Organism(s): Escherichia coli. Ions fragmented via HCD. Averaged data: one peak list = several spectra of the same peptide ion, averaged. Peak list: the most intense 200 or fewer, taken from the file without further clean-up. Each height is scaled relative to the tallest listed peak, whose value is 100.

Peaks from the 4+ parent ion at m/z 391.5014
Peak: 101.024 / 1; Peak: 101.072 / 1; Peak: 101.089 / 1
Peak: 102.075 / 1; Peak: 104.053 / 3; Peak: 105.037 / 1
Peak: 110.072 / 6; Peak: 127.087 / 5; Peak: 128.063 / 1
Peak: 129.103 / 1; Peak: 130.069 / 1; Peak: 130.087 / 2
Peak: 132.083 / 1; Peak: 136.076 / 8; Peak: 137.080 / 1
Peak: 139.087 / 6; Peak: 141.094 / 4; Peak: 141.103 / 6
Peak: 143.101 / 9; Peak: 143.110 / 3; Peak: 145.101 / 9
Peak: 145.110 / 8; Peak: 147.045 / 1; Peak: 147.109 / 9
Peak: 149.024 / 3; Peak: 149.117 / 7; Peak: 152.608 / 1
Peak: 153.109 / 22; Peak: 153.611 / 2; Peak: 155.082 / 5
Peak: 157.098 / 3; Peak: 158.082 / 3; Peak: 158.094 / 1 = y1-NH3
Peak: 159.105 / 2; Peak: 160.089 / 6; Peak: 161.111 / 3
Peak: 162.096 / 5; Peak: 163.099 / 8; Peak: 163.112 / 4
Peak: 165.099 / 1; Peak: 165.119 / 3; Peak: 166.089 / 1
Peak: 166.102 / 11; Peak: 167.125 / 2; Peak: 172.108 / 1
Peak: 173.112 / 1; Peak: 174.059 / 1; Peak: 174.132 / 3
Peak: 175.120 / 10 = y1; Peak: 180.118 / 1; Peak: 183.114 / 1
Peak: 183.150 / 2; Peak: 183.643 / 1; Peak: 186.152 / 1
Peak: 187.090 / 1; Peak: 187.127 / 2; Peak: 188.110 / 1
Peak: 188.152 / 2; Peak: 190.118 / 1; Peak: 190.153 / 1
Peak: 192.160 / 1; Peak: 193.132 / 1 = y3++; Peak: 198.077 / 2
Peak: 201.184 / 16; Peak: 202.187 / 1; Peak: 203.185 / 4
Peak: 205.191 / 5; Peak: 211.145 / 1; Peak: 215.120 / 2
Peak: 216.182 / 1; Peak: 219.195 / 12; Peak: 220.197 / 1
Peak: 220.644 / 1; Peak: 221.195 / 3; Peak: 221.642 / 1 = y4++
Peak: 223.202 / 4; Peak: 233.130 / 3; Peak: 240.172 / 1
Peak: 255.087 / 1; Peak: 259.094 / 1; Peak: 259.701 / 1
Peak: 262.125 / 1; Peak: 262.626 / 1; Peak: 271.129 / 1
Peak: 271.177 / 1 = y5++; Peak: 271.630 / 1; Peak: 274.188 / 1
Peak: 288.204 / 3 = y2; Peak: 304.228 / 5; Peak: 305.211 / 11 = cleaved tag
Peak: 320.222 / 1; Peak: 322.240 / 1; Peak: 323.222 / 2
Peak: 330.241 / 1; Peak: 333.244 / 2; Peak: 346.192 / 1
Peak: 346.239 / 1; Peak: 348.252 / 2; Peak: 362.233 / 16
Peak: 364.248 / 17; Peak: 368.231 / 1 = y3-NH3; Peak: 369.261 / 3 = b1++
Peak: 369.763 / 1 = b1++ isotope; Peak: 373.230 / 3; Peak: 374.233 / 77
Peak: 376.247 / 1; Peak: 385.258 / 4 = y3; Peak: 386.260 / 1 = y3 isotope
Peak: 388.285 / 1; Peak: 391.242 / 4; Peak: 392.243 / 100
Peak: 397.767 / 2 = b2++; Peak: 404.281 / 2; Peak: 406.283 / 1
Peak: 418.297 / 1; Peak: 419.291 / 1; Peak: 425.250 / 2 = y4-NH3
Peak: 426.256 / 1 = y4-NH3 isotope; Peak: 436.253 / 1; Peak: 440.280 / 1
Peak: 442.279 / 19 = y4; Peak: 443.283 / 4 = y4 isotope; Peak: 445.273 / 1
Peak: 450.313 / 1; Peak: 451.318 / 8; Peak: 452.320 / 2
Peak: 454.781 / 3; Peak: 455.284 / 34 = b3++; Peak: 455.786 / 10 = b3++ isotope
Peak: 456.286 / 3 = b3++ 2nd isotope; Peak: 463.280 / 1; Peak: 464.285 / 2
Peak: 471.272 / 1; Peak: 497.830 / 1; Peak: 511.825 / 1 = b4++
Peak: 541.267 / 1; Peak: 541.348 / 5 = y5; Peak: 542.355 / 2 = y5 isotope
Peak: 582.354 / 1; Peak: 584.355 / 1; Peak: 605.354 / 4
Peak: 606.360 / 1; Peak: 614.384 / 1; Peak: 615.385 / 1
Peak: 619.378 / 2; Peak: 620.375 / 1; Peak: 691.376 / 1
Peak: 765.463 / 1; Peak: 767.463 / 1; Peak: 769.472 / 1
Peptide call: [iTRAQ8plex]-K[iTRAQ8plex]GDIVGPIR
Probability correct: 99%
Molecular formula: C56[13C]14H123N19[15N]2O18
Intensity explained: 19%
Backbone bonds with an ion: 8 of 8
Source protein: Chaperone SurA (surA, P0ABZ6)
Position in protein: 252-260
Taxon: Escherichia coli